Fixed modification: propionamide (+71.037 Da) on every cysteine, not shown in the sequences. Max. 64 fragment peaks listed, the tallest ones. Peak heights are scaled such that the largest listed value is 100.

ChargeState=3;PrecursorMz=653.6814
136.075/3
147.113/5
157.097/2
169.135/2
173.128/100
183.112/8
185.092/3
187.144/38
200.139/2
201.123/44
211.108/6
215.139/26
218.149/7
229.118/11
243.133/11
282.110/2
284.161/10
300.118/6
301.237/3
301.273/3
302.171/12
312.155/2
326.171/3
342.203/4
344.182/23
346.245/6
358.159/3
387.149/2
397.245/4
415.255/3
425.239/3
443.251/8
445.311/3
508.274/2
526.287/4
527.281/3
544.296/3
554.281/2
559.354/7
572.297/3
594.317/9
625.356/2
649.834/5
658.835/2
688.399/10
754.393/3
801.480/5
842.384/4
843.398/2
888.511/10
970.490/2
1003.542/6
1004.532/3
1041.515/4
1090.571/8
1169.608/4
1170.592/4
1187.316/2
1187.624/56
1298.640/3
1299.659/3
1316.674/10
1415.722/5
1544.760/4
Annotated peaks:
* 147.113 = y1
* 157.097 = int. PS-CO
* 173.128 = a2
* 183.112 = b2-H2O
* 185.092 = int. PS
* 187.144 = int. TL-CO
* 200.139 = y2-H2O
* 201.123 = b2
* 211.108 = int. EV-H2O
* 215.139 = int. TL
* 218.149 = y2
* 229.118 = int. EV
* 243.133 = int. LE
* 282.110 = int. PSD-H2O
* 284.161 = b3-H2O
* 300.118 = int. PSD
* 302.171 = b3
* 326.171 = int. VEP
* 342.203 = int. LEV
* 344.182 = int. TLE
* 346.245 = y3
* 358.159 = int. EVE
* 387.149 = int. PSDS
* 397.245 = b4-H2O
* 415.255 = b4
* 443.251 = int. VTLE
* 445.311 = y4
* 526.287 = b5-H2O
* 544.296 = b5
* 559.354 = y5
* 594.317 = y11^2+
* 625.356 = b6-H2O
* 649.834 = y12-H2O^2+
* 658.835 = y12^2+
* 688.399 = y6
* 754.393 = b7-H2O
* 801.480 = y7
* 888.511 = y8
* 1003.542 = y9
* 1090.571 = y10
* 1169.608 = y11-H2O
* 1170.592 = y11-NH3
* 1187.624 = y11
* 1298.640 = y12-H2O
* 1316.674 = y12
* 1415.722 = y13
* 1544.760 = y14
Leading candidate: TVTLEVEPSDSIENVKAK
Confidence in the match: confident
Chemical formula: C84H143N21O32
Calculated monoisotopic mass: 1958.0208 Da
Matched intensity: 92%
Precursor neutral mass: 1958.022 Da

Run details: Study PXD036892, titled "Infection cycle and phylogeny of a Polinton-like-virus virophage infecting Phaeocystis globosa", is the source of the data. Experimental condition: method: Q Exactive HF. Proteins were subjected to digestion with trypsin. These are HCD spectra.